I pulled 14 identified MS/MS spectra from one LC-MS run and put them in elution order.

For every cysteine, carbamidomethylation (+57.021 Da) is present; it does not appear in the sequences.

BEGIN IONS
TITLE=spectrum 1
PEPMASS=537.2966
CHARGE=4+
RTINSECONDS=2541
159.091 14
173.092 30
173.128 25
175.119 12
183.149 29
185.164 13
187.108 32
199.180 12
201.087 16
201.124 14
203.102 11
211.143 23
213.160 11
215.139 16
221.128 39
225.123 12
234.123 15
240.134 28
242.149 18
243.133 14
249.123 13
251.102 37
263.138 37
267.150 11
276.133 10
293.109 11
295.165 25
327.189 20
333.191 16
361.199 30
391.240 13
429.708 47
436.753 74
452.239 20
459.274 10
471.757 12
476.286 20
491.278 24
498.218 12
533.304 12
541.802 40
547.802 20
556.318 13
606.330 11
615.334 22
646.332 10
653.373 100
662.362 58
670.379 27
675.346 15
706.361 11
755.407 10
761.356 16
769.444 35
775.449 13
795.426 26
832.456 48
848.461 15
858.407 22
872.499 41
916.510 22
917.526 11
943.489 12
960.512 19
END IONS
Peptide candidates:
1) KLIGEEVFFTAEKPPNAVR picked at isotope +1 - 99%
Residues whose order the peaks leave open: K1-E6, A11-E12, N16-V18
Assigned peaks: 175.119 y1; 327.189 y6++; 391.240 y7++; 459.274 y4; 491.278 y9++; 541.802 y10++; 556.318 y5; 606.330 y11-H2O++; 615.334 y11++; 653.373 y6; 670.379 b6; 769.444 b7; 795.426 b14++; 916.510 b8; 943.489 y17-H2O++

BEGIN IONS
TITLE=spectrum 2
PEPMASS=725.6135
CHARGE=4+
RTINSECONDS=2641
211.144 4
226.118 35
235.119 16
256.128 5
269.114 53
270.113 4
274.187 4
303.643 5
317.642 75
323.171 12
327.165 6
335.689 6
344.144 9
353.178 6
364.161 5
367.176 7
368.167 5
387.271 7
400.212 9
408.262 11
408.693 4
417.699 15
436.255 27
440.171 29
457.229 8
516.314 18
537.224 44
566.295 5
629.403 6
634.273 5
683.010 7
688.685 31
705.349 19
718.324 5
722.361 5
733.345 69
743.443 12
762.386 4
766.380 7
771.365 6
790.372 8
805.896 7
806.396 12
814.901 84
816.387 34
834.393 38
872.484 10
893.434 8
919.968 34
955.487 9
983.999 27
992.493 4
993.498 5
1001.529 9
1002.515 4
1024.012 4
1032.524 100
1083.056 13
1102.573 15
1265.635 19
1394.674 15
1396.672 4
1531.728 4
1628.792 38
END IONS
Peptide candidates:
1) MHGGGPPVTPGAPIPHEYTEENIELVR picked at isotope +2 - 99%
Residues whose order the peaks leave open: M1-G5, P13-I14, V26-R27
Assigned peaks: 211.144 int PI; 226.118 int PGA; 235.119 int PH; 256.128 int TPG; 269.114 b6++; 274.187 y2; 317.642 b7++; 323.171 int PGAP; 327.165 int TPGA; 364.161 int PHE; 367.176 b8++; 387.271 y3; 408.693 b9-H2O++; 417.699 b9++; 436.255 int PGAPI; 440.171 b5; 516.314 y4; 537.224 b6; 629.403 y5; 634.273 b7; 688.685 y18+++; 705.349 a8; 722.361 y19+++; 733.345 b8; 743.443 y6; 766.380 y12++; 805.896 y13-H2O++; 806.396 a9; 814.901 y13++; 816.387 b9-H2O; 834.393 b9; 872.484 y7; 919.968 y15++; 955.487 y16++; 983.999 y17++; 1001.529 y8; 1024.012 y18-NH3++; 1032.524 y18++; 1083.056 y19++; 1102.573 y9; 1265.635 y10; 1394.674 y11; 1531.728 y12; 1628.792 y13

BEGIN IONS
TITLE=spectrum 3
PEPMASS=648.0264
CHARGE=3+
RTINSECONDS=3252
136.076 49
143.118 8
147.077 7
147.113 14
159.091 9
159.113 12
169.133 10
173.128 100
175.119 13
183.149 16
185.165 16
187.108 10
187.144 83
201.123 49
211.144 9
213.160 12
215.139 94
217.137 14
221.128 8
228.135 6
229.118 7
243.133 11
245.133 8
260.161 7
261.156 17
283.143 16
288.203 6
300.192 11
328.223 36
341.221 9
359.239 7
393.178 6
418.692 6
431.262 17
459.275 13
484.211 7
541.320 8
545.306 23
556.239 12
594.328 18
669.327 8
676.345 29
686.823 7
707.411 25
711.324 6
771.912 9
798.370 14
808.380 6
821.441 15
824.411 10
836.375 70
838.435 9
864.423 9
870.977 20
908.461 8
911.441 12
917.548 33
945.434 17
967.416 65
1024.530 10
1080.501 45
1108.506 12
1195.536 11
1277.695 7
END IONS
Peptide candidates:
1) SIVVAGHSCIPILYGLNK picked at isotope +1 - 99%
Residues whose order the peaks leave open: S1-I2, A5-H7, S8-C9, P11-I12, G15-L16
Assigned peaks: 136.076 imm Y; 147.113 y1; 173.128 a2; 201.123 b2; 228.135 int VAG; 261.156 y2; 300.192 b3; 431.262 y4; 459.275 y8++; 594.328 y5; 707.411 y6; 771.912 y14++; 821.441 y15++; 870.977 y16++; 911.441 b9; 917.548 y8; 1024.530 b10; 1277.695 y11

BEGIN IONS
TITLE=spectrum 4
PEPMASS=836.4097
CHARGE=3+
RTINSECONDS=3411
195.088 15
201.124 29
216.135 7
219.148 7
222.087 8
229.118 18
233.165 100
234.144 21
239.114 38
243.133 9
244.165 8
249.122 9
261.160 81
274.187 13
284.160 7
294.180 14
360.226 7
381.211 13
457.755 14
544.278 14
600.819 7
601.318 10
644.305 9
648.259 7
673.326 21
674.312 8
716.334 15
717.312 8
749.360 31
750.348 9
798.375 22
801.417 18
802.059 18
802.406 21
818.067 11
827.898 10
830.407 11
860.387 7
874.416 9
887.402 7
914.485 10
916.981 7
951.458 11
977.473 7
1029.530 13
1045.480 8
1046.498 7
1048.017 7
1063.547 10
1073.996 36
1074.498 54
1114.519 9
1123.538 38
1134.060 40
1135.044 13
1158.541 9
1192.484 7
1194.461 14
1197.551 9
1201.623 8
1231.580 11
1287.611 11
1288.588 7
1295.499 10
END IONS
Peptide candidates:
1) LFVGGMKEDLEEEDLKEYFSK picked at isotope +1 - 99%
Residues whose order the peaks leave open: G5-M6, E8-D9, L10-E11, S20-K21
Assigned peaks: 201.124 int DL-CO; 216.135 y2-H2O; 229.118 int DL; 233.165 a2; 234.144 y2; 243.133 int LE; 261.160 b2; 360.226 b3; 381.211 y3; 457.755 y7++; 544.278 y4; 644.305 y10++; 673.326 y5; 716.334 y18+++; 749.360 y19+++; 798.375 y20+++; 801.417 y6; 830.407 prec-NH3+++; 887.402 y14++; 914.485 y7; 951.458 y15++; 977.473 b9; 1029.530 y8; 1045.480 y17++; 1073.996 y18++; 1074.498 y18++ iso1; 1114.519 y19-H2O++; 1123.538 y19++; 1287.611 y10

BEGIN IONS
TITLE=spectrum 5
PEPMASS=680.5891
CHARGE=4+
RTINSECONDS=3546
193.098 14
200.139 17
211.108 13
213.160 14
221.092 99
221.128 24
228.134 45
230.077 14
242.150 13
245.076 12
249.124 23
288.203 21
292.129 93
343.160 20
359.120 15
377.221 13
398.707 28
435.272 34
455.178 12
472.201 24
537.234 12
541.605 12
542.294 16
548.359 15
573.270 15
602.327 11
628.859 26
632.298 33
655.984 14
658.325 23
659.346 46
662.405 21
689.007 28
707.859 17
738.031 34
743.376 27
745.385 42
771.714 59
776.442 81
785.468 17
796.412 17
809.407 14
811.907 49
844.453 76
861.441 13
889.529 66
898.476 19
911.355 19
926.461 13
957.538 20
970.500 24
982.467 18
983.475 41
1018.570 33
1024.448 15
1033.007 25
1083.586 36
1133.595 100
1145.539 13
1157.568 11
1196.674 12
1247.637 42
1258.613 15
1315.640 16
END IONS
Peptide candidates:
1) YGALTFVDEVHAVGLYGEHGAGIGER picked at isotope +2 - 99%
Residues whose order the peaks leave open: Y1-G2, D8-E9, G17-E18, A21-R26
Assigned peaks: 193.098 a2; 221.092 b2; 221.128 int TF-CO; 228.134 int AVG; 242.150 int GAL; 245.076 int DE; 249.124 int TF; 292.129 b3; 398.707 y8++; 541.605 y16+++; 573.270 y11++; 602.327 y6; 655.984 y19+++; 658.325 y13++; 659.346 y7; 689.007 y20+++; 707.859 y14++; 738.031 y21+++; 743.376 y15++; 771.714 y22+++; 796.412 y8; 809.407 y23+++; 811.907 y16++; 861.441 y17++; 982.467 y10; 983.475 y19++; 1033.007 y20++; 1145.539 y11; 1258.613 y12; 1315.640 y13

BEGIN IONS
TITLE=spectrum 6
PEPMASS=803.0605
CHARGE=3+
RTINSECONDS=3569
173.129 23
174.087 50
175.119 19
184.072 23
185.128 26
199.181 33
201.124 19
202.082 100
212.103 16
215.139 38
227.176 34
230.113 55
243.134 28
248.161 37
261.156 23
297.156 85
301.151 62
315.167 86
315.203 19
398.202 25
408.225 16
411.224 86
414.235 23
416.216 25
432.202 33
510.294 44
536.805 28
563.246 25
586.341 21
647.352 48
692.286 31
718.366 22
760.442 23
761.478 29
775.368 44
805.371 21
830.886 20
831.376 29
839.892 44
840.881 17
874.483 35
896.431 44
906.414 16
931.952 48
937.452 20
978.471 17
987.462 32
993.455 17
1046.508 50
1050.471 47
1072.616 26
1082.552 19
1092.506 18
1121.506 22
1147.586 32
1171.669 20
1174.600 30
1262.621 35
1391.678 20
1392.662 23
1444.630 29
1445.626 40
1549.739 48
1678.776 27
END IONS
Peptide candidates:
1) NSITQALEGTEDCLNLHVYTK picked at isotope +1 - 99%
Residues whose order the peaks leave open: N1-S2, G9-T10, C13-L14, T20-K21
Assigned peaks: 173.129 int SI-CO; 174.087 a2; 184.072 b2-H2O; 185.128 int AL; 201.124 int SI; 202.082 b2; 212.103 int TQ-H2O; 215.139 int IT; 230.113 int TQ; 243.134 int LE; 248.161 y2; 297.156 b3-H2O; 301.151 int TQA; 315.167 b3; 398.202 b4-H2O; 411.224 y3; 414.235 int ITQA; 416.216 b4; 510.294 y4; 647.352 y5; 760.442 y6; 775.368 y13++; 830.886 y14-H2O++; 831.376 y14-NH3++; 839.892 y14++; 874.483 y7; 896.431 y15++; 931.952 y16++; 987.462 y17-NH3++; 1046.508 y18++; 1147.586 y9; 1262.621 y10; 1391.678 y11; 1549.739 y13; 1678.776 y14

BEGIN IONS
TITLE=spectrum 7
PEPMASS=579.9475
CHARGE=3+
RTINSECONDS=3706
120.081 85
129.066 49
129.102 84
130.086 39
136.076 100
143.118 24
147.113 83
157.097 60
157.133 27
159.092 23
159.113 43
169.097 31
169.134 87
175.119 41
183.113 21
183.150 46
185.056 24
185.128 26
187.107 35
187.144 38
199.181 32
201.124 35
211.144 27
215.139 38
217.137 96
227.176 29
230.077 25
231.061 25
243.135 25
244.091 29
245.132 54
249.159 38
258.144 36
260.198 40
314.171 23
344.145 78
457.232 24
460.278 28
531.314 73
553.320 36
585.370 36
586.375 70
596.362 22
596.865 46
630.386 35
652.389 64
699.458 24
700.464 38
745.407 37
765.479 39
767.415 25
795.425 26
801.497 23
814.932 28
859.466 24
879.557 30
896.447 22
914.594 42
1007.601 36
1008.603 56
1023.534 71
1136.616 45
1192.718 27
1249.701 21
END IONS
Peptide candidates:
1) DDILYENEDVAEALK picked at isotope +1 - 99%
Residues whose order the peaks leave open: Y5-E8, E12-A13
Assigned peaks: 129.102 y1-H2O; 130.086 y1-NH3; 136.076 imm Y; 147.113 y1; 231.061 b2; 260.198 y2; 314.171 int EAL; 344.145 b3; 457.232 b4; 460.278 y4; 531.314 y5; 630.386 y6; 745.407 y7

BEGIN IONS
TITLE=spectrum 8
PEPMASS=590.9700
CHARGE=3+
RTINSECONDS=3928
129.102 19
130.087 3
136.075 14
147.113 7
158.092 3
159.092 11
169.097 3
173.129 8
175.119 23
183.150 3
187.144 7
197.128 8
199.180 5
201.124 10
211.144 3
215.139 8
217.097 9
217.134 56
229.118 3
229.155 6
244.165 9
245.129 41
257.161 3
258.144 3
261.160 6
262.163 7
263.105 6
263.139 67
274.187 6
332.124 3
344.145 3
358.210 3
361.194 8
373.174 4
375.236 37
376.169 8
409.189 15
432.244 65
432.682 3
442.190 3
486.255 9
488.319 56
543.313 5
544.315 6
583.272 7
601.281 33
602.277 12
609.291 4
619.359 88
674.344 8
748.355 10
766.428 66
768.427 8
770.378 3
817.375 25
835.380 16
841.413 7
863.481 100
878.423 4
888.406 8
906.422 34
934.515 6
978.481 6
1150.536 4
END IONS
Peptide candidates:
1) KEDLDFSAPFMLTVR picked at isotope +2 - 99%
Residues whose order the peaks leave open: K1-E2
Assigned peaks: 158.092 y1-NH3; 169.097 int AP; 173.129 int TV-CO; 175.119 y1; 187.144 int LT-CO; 197.128 int LT-H2O; 201.124 int TV; 215.139 int LT; 217.134 int PF-CO; 229.118 int DL; 245.129 int PF; 257.161 y2-NH3; 258.144 b2; 274.187 y2; 344.145 int DLD; 358.210 y3-NH3; 373.174 b3; 375.236 y3; 376.169 int PFM; 409.189 b7-H2O++; 432.244 y7++; 486.255 b4; 488.319 y4; 583.272 b5-H2O; 601.281 b5; 619.359 y5; 748.355 b6; 766.428 y6; 817.375 b7-H2O; 835.380 b7; 863.481 y7; 878.423 a8; 888.406 b8-H2O; 906.422 b8; 934.515 y8; 1150.536 b10

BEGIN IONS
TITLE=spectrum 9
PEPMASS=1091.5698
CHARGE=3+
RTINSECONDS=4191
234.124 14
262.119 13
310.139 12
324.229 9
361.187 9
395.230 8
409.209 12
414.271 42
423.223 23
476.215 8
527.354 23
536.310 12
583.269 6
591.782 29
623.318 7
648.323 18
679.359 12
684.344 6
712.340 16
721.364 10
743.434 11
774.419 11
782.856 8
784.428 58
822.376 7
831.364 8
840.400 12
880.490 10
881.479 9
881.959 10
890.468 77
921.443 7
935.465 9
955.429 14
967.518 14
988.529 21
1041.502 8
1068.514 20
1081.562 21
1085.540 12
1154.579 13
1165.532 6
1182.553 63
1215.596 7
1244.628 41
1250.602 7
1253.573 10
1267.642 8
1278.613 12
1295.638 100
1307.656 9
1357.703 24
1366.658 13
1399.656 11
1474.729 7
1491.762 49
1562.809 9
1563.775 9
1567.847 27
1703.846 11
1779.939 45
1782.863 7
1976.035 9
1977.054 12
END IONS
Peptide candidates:
1) NFVDVHQDLNIPVPDPIIYNSHTDLPVAK picked at isotope +2 - 99%
Residues whose order the peaks leave open: N1-F2, V5-H6, P12-V13, P14-D15, P16-I17, T23-D24, P26-K29
Assigned peaks: 234.124 a2; 262.119 b2; 310.139 int PDP; 324.229 int PII; 361.187 b3; 409.209 int PVPD; 414.271 y4; 423.223 int PDPI; 476.215 b4; 527.354 y5; 536.310 int PDPII; 583.269 b10-NH3++; 591.782 b10++; 648.323 b11++; 679.359 y12++; 684.344 a6; 712.340 b6; 743.434 y7; 784.428 y14++; 840.400 b7; 880.490 y8; 881.959 y16-NH3++; 890.468 y16++; 955.429 b8; 967.518 y9; 988.529 y18++; 1068.514 b9; 1081.562 y10; 1165.532 b10-NH3; 1182.553 b10; 1244.628 y11; 1267.642 a11; 1278.613 b11-NH3; 1295.638 b11; 1357.703 y12; 1474.729 b13-NH3; 1491.762 b13; 1567.847 y14; 1703.846 b15; 1779.939 y16; 1976.035 y18; 1977.054 y18 iso1

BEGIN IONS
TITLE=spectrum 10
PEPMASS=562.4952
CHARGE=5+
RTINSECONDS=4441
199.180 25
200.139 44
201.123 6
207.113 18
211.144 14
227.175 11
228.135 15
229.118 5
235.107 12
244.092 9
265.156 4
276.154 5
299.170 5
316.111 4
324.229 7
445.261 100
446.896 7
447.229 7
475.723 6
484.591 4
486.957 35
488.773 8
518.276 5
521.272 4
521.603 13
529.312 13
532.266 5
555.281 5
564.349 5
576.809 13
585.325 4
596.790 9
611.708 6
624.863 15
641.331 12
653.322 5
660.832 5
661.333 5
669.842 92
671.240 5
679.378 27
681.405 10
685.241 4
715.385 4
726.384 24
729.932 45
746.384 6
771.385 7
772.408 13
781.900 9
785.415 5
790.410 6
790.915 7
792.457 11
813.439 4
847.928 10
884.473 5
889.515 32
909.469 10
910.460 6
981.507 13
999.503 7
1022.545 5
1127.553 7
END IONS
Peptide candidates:
1) NLADEVKDLLDQIGEGGRNIHEIEK picked at isotope +3 - 90%
Residues whose order the peaks leave open: N1-L2, D4-L10, G16-H21, E22-I23, E24-K25
Assigned peaks: 200.139 a2; 228.135 b2; 244.092 int GEG; 276.154 y2; 299.170 b3; 316.111 int ADE; 446.896 y12+++; 447.229 y12+++ iso1; 484.591 y13+++; 518.276 y4; 576.809 y10++; 641.331 y11++; 660.832 y12-H2O++; 661.333 y12-NH3++; 669.842 y12++; 726.384 y13++; 781.900 y14-NH3++; 790.410 y14++; 790.915 y14++ iso1; 847.928 y15++

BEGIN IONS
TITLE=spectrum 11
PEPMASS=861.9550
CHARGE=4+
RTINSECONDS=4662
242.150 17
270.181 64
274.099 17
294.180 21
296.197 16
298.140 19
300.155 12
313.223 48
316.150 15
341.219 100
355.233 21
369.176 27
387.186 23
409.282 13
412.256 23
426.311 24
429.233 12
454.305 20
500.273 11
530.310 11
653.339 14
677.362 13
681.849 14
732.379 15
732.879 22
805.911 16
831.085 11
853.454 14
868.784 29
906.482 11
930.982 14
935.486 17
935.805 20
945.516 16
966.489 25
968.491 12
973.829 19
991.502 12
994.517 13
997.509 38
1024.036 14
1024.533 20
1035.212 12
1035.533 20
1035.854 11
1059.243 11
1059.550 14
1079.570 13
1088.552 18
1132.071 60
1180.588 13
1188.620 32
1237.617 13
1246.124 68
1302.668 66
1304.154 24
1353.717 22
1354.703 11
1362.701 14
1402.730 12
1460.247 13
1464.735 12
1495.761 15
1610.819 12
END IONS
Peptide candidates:
1) IGVAIADSILDLSEVSHLFTGPELGNHQHVFK picked at isotope +1 - 99%
Residues whose order the peaks leave open: I1-V3, V15-S16, H17-L18, P22-E23, G25-Q28, H29-V30, F31-K32
Assigned peaks: 270.181 b3; 294.180 y2; 298.140 int DSI-H2O; 300.155 int IAD; 313.223 a4; 316.150 int DSI; 341.219 b4; 355.233 int VAIA; 387.186 int IADS; 426.311 a5; 429.233 int DSIL; 454.305 b5; 530.310 y4; 653.339 y11++; 681.849 y12++; 732.379 y13++; 732.879 y13++ iso1; 805.911 y14++; 831.085 y22+++; 853.454 y15-H2O++; 868.784 y23+++; 906.482 y24+++; 930.982 y16++; 935.486 y25+++; 966.489 y8; 973.829 y26+++; 997.509 y27+++; 1024.036 y18++; 1024.533 y18++ iso1; 1035.212 y28+++; 1079.570 y9; 1088.552 y19++; 1132.071 y20++; 1188.620 y21++; 1237.617 y22-NH3++; 1246.124 y22++; 1302.668 y23++; 1362.701 y12; 1402.730 y25++; 1460.247 y26++; 1495.761 y27++; 1610.819 y14

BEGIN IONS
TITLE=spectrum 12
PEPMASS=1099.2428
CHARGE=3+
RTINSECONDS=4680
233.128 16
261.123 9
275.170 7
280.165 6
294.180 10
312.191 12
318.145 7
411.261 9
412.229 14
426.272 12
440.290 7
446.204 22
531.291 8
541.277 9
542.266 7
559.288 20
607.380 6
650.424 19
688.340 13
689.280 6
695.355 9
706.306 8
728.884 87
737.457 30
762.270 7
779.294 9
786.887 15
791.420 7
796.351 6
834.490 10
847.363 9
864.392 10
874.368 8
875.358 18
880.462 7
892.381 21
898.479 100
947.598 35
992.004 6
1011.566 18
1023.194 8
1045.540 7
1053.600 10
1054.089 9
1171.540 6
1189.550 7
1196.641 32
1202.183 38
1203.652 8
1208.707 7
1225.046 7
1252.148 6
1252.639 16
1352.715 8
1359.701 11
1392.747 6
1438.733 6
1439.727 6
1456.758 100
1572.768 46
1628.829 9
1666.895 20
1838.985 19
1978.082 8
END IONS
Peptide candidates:
1) ITFDDNWPSIKPTLPIPYGQLPIFEHAGK picked at isotope +1 - 99%
Residues whose order the peaks leave open: I1-N6, P8-I10, P12-L14, P15-I16, G19-Q20, P22-I23, A27-K29
Assigned peaks: 233.128 int PY-CO; 261.123 int PY; 275.170 y3; 294.180 int PTL-H2O; 312.191 int PTL; 318.145 int PYG; 412.229 y4; 426.272 int PSIK; 440.290 int IKPT; 446.204 int PYGQ; 541.277 y5; 559.288 int PYGQL; 688.340 y6; 689.280 b6-NH3; 695.355 int PIFEHA; 706.306 b6; 728.884 y13++; 864.392 a7; 874.368 b7-H2O; 875.358 b7-NH3; 880.462 y8-H2O; 892.381 b7; 898.479 y8; 1011.566 y9; 1053.600 y19++; 1171.540 b10-H2O; 1189.550 b10; 1196.641 y11; 1202.183 y22++; 1359.701 y12; 1438.733 y13-H2O; 1439.727 y13-NH3; 1456.758 y13; 1628.829 b14; 1666.895 y15; 1838.985 b16; 1978.082 y18

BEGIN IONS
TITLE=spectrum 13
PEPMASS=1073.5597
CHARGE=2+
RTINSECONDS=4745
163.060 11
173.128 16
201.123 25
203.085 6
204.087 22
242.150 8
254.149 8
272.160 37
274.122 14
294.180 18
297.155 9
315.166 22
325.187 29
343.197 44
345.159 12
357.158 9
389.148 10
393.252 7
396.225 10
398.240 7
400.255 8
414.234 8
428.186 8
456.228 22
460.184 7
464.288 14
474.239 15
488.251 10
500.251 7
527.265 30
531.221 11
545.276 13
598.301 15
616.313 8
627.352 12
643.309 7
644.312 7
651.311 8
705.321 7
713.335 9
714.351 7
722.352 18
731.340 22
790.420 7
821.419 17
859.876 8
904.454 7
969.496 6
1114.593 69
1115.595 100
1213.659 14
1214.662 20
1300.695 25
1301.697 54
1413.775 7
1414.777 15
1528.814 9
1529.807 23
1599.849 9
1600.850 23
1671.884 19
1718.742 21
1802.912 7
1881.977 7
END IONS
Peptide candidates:
1) TVAAMAADISVPLNYYAVFK picked at isotope +2 - 99%
Residues whose order the peaks leave open: T1-V2, P12-L13, F19-K20
Assigned peaks: 173.128 a2; 201.123 b2; 203.085 int AM; 242.150 int VAA; 254.149 b3-H2O; 272.160 b3; 274.122 int AAM; 294.180 y2; 325.187 b4-H2O; 343.197 b4; 345.159 int AAMA; 389.148 int MAAD; 393.252 y3; 456.228 b5-H2O; 464.288 y4; 474.239 b5; 488.251 int PLNY; 527.265 b6-H2O; 545.276 b6; 598.301 b7-H2O; 616.313 b7; 627.352 y5; 651.311 int PLNYY; 713.335 b8-H2O; 722.352 int PLNYYA; 731.340 b8; 790.420 y6; 904.454 y7; 1114.593 y9; 1115.595 y9 iso1; 1213.659 y10; 1214.662 y10 iso1; 1300.695 y11; 1301.697 y11 iso1; 1413.775 y12; 1414.777 y12 iso1; 1528.814 y13; 1529.807 y13 iso1; 1599.849 y14; 1600.850 y14 iso1

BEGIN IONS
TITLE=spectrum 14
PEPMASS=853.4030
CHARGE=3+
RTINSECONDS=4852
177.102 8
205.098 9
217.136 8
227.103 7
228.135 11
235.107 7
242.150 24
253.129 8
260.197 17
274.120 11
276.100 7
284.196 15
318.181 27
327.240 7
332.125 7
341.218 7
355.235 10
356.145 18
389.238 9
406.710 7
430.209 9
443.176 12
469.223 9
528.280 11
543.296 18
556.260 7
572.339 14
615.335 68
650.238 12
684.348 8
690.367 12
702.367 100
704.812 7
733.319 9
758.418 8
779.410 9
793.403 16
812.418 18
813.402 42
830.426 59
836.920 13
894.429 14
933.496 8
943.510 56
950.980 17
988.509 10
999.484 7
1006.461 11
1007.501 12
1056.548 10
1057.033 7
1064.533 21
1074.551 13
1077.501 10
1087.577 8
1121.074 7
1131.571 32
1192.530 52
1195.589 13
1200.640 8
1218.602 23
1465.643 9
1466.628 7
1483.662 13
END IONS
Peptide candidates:
1) LGLAGMFSNDADFSGMLQSPEELK picked at isotope +1 - 99%
Residues whose order the peaks leave open: L1-L3, G5-M6, S8-D10, P20-E21, L23-K24
Assigned peaks: 227.103 int PE; 235.107 int FS; 242.150 int LQ; 260.197 y2; 276.100 int SGM; 284.196 b3; 327.240 a4; 355.235 b4; 356.145 int PEE; 389.238 y3; 406.710 y7-H2O++; 430.209 int GMLQ; 443.176 int SPEE; 543.296 b6; 615.335 y5; 690.367 b7; 702.367 y6; 812.418 y7-H2O; 813.402 y7-NH3; 830.426 y7; 943.510 y8; 1006.461 b10; 1056.548 y9-H2O; 1074.551 y9; 1077.501 b11; 1131.571 y10; 1192.530 b12; 1218.602 y11; 1465.643 b15-H2O; 1466.628 b15-NH3; 1483.662 b15

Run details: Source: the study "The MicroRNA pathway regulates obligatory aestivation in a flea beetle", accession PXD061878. Derived from Psylliodes chrysocephalus. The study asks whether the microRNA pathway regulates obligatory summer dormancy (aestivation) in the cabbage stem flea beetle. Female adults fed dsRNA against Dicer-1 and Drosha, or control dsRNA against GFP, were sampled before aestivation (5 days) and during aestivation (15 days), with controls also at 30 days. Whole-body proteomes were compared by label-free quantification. Proteolysis: trypsin. Precursors were fragmented using HCD; instrument: Q Exactive.